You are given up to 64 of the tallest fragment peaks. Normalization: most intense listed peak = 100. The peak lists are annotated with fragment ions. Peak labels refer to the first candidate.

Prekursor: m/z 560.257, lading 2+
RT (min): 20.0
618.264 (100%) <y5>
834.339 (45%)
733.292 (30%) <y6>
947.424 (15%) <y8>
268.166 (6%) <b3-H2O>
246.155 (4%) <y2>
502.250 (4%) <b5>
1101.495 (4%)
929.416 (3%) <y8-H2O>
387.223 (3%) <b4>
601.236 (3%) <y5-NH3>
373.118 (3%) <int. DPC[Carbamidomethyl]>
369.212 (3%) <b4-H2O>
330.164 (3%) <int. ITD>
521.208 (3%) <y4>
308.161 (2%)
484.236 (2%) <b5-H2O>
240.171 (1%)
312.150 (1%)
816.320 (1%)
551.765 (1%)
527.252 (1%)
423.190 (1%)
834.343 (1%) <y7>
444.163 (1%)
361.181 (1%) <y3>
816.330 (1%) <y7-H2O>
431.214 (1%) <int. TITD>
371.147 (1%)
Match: ATITDPC[Carbamidomethyl]DAR
Estimated probability: 0.99
Modifications: carbamidomethylation on C7
Chemical formula: C44H74N14O18S
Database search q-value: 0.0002
Protein match: TonB-dependent outer membrane receptor ChvT (chvT, A0A0H3CCA6)
Position in protein: 772-781
Peptide ends: one end was not made by the enzyme
Stretches of unproven order: A1-T2, A9-R10

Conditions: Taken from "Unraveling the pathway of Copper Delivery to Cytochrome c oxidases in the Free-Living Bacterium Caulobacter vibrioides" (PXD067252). Organism: Caulobacter vibrioides NA1000. Sample conditions: strain: NA1000; material: whole cells. Enzymatic digestion was performed using trypsin. Which instrument? timsTOF Pro.